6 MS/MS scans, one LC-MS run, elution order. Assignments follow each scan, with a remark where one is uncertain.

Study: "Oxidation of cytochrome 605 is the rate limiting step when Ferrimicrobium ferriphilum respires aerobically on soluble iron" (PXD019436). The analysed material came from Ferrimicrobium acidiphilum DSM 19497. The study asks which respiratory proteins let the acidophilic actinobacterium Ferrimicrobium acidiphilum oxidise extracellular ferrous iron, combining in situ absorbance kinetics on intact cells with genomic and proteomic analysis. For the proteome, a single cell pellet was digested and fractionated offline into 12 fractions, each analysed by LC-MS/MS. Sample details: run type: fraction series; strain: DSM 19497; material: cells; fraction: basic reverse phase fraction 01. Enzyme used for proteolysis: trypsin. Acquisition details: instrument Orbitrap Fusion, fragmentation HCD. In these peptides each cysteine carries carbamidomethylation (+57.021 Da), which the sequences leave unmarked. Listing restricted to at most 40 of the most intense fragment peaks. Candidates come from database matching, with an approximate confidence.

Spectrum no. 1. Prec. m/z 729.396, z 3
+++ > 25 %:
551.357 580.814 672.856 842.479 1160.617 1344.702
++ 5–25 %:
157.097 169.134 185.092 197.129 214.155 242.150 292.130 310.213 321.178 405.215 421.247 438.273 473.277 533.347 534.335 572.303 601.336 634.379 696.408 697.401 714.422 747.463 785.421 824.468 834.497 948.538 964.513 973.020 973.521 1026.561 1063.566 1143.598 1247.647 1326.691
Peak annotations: [(321.178, "y3"), (634.379, "y6"), (747.463, "y7"), (834.497, "y8"), (948.538, "y9"), (1063.566, "y10"), (1160.617, "y11"), (580.814, "y11^2"), (1247.647, "y12"), (1344.702, "y13"), (672.856, "y13^2"), (973.020, "y18^2"), (242.150, "b2"), (438.273, "b4"), (551.357, "b5"), (714.422, "b6"), (842.479, "b7"), (1026.561, "b9"), (1143.598, "y11-17"), (572.303, "y11-17^2"), (1326.691, "y13-18"), (964.513, "y18-17^2"), (421.247, "b4-17"), (533.347, "b5-18"), (534.335, "b5-17"), (696.408, "b6-18"), (824.468, "b7-18"), (214.155, "a2"), (157.097, "internal PS-28"), (169.134, "internal PV-28"), (185.092, "internal PS"), (197.129, "internal PV"), (292.130, "internal YQ"), (310.213, "internal LPV"), (405.215, "internal IYQ"), (473.277, "internal PVIY"), (601.336, "internal PVIYQ"), (973.521, "y18^2 M+1")]
Rank 1: QLPVIYQPSPDNSISLISSK, very high

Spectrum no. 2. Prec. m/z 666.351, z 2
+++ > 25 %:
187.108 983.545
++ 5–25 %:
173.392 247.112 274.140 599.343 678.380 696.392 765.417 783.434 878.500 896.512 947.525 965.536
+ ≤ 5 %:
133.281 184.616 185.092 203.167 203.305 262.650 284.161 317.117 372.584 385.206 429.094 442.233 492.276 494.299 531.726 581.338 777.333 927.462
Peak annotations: none made
Rank 1: unknown

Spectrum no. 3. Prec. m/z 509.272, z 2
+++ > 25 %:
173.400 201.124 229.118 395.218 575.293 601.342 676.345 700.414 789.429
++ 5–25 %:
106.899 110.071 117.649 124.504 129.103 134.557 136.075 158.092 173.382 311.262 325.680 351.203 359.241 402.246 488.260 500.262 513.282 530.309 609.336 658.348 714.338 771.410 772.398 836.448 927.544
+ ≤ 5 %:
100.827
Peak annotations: none made
Rank 1: unassigned

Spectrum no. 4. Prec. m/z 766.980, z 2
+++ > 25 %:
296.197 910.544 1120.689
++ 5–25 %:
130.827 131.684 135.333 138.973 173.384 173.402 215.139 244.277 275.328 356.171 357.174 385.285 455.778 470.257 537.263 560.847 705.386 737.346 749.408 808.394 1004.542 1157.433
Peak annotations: [(910.544, "y8"), (455.778, "y8^2"), (1120.689, "y10"), (560.847, "y10^2"), (215.139, "b2"), (296.197, "b3-18")]
Rank 1: LTVVPIPTNKPVVR, low

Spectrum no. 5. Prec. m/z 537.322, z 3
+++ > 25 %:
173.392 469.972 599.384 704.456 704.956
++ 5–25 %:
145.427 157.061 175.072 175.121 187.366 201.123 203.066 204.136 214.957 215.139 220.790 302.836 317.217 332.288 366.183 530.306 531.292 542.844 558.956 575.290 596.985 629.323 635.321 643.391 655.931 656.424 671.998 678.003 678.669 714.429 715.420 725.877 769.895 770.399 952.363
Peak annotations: [(204.136, "y2"), (317.217, "y3"), (542.844, "y10^2"), (599.384, "y11^2"), (655.931, "y12^2"), (704.456, "y13^2"), (469.972, "y13^3"), (203.066, "b2"), (175.072, "a2"), (704.956, "y13^2 M+1")]
Rank 1: SDPLLGLKENIILGK, high

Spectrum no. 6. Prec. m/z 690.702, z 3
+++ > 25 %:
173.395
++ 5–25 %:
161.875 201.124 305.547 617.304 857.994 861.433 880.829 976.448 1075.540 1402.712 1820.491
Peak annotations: [(617.304, "y5"), (861.433, "y7"), (976.448, "y8"), (1075.540, "y9"), (1402.712, "y12"), (201.124, "a2")]
Rank 1: DIGGIIVIDVVDMIEAQNR, high